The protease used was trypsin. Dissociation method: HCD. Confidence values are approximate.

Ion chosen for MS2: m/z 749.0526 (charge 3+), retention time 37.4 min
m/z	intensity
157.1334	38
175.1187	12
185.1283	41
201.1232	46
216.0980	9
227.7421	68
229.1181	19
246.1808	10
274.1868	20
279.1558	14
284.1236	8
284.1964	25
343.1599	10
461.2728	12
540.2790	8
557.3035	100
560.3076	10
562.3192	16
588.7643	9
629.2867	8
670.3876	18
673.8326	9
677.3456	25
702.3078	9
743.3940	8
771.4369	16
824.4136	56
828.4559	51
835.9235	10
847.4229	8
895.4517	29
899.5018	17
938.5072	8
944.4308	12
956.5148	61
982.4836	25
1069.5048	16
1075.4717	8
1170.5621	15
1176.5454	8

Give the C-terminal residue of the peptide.
Arginine, R.

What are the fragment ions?
y1 +R 175.1187; y2 +V 274.1868; y5 +PGE 557.3035; y5(2+) 279.1558; y6 +L 670.3876; y7 +T 771.4369; y8 +G 828.4559; y9 +A 899.5018; y10 +G 956.5148; b2 +AI 185.1283; b3 +V 284.1964; b5 +FE 560.3076; b8 +TGE 847.4229; b12 1176.5454; y5-NH3 540.2790; y10-H2O 938.5072; a2 157.1334; AGS internal 216.0980; PGE internal 284.1236

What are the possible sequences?
AIVFETGEAGSNLGAGTLPGEVR, probability 0.99
Probably mixed in: DLNSQADSLMTSSAFDTSQVK, 3+, precursor 749.01. Ions: b2 229.1181; y2 246.1808; b3 343.1599; y4 461.2728; y5 562.3192; b6 629.2867; y6 677.3456; y7 824.4136; y8 895.4517; b9 944.4308; y9 982.4836; b10 1075.4717; y11 1170.5621